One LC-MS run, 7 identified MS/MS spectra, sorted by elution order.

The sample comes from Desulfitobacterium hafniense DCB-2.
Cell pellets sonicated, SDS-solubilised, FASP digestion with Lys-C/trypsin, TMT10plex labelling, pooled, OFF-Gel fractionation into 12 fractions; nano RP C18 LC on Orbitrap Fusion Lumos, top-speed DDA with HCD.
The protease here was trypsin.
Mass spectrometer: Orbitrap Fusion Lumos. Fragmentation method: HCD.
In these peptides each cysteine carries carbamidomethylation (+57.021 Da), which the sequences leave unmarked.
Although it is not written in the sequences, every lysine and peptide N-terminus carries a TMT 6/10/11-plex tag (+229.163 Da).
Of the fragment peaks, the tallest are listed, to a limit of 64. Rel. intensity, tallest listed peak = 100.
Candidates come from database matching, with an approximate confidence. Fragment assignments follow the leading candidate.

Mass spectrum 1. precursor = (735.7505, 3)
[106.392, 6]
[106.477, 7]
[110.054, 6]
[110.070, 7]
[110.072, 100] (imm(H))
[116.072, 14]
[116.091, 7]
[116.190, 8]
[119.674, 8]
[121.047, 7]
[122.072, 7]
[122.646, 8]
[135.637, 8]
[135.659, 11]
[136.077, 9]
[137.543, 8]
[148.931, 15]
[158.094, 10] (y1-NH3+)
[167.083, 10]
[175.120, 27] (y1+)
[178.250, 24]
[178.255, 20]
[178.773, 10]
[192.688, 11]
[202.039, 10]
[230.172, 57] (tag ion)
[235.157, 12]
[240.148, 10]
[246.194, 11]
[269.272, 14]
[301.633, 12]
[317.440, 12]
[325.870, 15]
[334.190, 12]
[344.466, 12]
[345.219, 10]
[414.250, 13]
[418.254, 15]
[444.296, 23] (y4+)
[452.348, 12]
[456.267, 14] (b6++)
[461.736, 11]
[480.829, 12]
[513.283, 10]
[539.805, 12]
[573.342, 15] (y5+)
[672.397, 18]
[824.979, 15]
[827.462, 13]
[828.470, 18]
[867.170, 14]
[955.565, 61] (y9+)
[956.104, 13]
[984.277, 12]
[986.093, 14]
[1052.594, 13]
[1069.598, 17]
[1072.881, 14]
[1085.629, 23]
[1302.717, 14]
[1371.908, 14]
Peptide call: RPEEAVTTHPSVVEAVVR (confidence 90%)
Modifications: only the fixed ones
Molecular formula: C93[13C]4H162N27[15N]O30
Share of listed intensity explained: 33%
Source protein: 4Fe-4S ferredoxin-type domain-containing protein (Dhaf_0829, B8FX06)
Organism: Desulfitobacterium hafniense
Observed mass: 2204.230 Da

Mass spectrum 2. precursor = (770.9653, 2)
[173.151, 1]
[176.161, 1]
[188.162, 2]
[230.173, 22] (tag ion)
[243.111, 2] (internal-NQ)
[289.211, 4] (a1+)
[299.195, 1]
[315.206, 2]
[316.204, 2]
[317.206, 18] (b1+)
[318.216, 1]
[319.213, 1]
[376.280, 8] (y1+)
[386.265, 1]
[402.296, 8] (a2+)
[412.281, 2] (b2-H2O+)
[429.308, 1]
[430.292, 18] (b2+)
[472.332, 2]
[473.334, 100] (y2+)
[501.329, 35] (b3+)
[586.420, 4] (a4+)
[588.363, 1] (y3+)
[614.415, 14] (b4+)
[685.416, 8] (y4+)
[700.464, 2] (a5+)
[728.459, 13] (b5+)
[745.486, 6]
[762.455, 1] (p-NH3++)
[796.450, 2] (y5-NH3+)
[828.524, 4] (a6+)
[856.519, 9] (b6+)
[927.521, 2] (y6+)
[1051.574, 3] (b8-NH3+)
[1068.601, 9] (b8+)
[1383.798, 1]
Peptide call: SIAINQPDPK (confidence 99%)
Modifications: only the fixed ones
Molecular formula: C63[13C]8H119N15[15N]2O20
Share of listed intensity explained: 92%
Source protein: Nicotinate-nucleotide--dimethylbenzimidazole phosphoribosyltransferase (cobT, B8G2F3)
Organism: Desulfitobacterium hafniense
Observed mass: 1539.916 Da

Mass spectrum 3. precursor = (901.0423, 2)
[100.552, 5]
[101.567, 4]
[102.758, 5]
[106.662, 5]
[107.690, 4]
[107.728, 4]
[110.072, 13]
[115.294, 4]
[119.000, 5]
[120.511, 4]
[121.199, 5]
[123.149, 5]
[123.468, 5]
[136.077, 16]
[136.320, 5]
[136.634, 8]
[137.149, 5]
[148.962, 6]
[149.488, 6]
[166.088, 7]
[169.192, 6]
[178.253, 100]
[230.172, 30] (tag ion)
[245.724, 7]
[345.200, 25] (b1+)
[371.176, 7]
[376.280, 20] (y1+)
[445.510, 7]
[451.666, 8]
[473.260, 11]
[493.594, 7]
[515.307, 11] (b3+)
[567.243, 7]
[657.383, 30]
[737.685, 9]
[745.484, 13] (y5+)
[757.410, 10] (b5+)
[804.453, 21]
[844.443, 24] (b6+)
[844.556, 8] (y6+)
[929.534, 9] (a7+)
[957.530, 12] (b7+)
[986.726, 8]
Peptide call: DIGNQSIVANLAK (confidence 99%)
Modifications: only the fixed ones
Molecular formula: C73[13C]8H139N19[15N]2O24
Share of listed intensity explained: 32%
Source protein: Cell divisionFtsK/SpoIIIE (Dhaf_2954, B8FYQ4)
Organism: Desulfitobacterium hafniense
Observed mass: 1800.070 Da

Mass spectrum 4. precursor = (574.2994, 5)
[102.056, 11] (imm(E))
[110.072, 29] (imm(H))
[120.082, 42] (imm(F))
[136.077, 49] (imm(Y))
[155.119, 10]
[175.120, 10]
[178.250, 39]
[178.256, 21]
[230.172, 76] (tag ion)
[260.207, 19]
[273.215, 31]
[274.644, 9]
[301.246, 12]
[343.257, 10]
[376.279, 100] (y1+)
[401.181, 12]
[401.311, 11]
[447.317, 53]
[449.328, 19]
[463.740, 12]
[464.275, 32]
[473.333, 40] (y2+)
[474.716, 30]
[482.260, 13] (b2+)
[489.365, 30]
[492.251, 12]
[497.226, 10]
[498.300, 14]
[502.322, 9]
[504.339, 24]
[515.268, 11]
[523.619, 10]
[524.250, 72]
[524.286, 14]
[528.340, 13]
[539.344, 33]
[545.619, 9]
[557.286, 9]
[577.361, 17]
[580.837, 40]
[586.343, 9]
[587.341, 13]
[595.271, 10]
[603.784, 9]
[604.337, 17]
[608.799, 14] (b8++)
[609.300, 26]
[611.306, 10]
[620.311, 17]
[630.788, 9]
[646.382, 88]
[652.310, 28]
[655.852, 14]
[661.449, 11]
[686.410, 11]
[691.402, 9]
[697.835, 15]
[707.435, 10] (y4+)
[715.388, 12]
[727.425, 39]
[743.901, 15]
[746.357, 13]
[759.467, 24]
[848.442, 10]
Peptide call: DHVTENYQM(ox)VVPTTWNFSPK (confidence 90%)
Modifications: oxidation on M9
Molecular formula: C124[13C]8H197N29[15N]2O38S
Share of listed intensity explained: 26%
Source protein: Hydrogen:quinone oxidoreductase (Dhaf_2742, B8FWF6)
Organism: Desulfitobacterium hafniense
Observed mass: 2866.461 Da

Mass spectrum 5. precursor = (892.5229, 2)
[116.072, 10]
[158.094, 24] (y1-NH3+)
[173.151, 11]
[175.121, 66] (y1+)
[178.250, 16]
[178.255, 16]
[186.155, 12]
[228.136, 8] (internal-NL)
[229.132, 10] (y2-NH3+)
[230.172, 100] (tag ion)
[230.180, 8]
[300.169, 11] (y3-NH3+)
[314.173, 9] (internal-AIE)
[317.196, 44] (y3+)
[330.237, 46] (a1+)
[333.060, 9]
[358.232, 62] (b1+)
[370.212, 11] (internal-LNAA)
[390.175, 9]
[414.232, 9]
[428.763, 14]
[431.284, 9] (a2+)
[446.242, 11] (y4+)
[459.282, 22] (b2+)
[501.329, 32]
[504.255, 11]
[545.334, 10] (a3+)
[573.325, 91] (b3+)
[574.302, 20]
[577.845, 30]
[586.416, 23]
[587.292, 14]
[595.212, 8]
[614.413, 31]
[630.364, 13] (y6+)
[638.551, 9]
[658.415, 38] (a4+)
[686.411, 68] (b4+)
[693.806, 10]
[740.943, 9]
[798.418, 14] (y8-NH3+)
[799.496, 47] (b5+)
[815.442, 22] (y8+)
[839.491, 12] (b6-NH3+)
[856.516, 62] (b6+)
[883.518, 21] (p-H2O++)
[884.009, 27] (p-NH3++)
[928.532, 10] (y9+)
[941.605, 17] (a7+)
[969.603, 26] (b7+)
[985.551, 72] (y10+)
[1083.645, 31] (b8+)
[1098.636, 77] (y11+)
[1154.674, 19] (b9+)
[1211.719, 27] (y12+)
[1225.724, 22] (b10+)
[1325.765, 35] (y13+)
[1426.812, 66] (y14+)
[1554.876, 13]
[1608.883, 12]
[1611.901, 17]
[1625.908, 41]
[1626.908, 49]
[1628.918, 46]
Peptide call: QTNLLGLNAAIEAAR (confidence 99%)
Modifications: only the fixed ones
Molecular formula: C74[13C]4H135N22[15N]O24
Share of listed intensity explained: 72%
Observed mass: 1783.031 Da

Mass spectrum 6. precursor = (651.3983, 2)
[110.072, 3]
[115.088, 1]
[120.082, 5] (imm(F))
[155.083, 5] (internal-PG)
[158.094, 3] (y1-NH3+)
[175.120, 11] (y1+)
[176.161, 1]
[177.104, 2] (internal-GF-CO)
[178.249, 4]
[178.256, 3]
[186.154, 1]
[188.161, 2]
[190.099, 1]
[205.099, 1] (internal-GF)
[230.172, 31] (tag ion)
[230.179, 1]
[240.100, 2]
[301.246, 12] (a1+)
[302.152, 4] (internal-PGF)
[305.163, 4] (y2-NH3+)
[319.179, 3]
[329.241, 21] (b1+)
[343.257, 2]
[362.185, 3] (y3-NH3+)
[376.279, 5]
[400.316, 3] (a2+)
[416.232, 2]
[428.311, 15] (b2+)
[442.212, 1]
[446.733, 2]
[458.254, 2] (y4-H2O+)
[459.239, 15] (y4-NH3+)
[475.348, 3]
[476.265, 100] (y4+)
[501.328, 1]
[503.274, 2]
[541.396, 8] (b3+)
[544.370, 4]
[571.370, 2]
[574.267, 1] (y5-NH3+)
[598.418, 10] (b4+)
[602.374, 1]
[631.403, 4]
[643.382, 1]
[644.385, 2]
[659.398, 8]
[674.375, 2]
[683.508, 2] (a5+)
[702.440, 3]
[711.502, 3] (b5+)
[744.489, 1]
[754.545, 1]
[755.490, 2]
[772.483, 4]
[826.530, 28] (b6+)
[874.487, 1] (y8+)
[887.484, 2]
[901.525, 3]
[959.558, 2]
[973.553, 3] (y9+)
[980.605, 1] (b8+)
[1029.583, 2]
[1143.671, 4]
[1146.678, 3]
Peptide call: VVLGLDPGFR (confidence 99%)
Modifications: only the fixed ones
Molecular formula: C58[13C]4H101N14[15N]O15
Share of listed intensity explained: 76%
Source protein: RNA binding S1 domain protein (Dhaf_1388, B8G2C6)
Organism: Desulfitobacterium hafniense
Observed mass: 1300.782 Da

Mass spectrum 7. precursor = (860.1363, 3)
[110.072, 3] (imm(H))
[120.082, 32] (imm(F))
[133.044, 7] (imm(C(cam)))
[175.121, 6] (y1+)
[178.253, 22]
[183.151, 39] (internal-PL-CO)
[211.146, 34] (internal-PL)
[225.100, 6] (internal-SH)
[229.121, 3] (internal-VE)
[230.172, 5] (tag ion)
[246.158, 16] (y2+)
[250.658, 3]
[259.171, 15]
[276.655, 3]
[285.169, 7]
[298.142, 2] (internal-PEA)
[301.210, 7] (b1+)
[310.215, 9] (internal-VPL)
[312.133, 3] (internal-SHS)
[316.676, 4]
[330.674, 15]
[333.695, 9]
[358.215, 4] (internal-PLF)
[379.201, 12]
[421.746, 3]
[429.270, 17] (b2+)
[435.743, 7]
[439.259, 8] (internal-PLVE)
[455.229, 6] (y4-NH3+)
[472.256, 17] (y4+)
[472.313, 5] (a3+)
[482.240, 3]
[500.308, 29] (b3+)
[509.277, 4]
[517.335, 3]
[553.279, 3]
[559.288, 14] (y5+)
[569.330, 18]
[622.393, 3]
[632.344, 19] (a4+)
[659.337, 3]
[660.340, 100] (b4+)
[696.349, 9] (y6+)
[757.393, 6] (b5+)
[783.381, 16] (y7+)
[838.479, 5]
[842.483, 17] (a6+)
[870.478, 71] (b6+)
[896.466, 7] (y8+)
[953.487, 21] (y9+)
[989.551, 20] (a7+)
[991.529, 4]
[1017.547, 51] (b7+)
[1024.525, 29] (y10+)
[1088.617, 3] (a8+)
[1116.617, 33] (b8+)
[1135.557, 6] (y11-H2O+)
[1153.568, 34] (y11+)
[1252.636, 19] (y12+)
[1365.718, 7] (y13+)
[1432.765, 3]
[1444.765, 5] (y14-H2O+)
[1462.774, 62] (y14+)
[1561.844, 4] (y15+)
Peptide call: AQACPLFVPLVEAGLSHSPEAR (confidence 99%)
Modifications: only the fixed ones
Molecular formula: C112[13C]4H185N30[15N]O33S
Share of listed intensity explained: 85%
Source protein: Glutamate racemase (murI, B8FVK7)
Organism: Desulfitobacterium hafniense
Observed mass: 2577.387 Da